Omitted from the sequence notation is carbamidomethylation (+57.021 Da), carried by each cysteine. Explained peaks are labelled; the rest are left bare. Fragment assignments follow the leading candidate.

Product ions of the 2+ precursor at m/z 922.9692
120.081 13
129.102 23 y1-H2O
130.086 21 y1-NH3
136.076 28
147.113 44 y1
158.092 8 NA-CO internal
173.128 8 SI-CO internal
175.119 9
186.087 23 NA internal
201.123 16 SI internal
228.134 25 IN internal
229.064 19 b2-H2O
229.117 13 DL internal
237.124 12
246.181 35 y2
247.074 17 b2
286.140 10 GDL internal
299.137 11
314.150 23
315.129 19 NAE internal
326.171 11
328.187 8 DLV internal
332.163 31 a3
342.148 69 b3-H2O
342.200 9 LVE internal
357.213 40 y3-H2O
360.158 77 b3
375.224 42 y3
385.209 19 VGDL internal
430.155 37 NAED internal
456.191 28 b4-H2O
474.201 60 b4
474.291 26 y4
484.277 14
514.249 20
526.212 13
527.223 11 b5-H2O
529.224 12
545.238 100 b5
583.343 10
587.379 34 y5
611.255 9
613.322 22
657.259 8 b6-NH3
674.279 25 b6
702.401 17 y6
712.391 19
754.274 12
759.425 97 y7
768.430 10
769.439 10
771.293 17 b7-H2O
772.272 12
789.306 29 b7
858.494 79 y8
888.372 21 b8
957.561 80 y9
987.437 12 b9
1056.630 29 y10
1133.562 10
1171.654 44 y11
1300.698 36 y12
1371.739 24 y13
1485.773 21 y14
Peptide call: (fo)-MSINAEDVVVGDLVEVK (0.45)
Neutral mass: 1843.924 Da

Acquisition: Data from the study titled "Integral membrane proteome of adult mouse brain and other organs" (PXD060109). The analysed material came from Mus musculus. Sample details: genotype: wild type; material: kidney; extract: integral membrane fraction (carbonate-extracted); time: adult. Digestion of the proteins employed trypsin.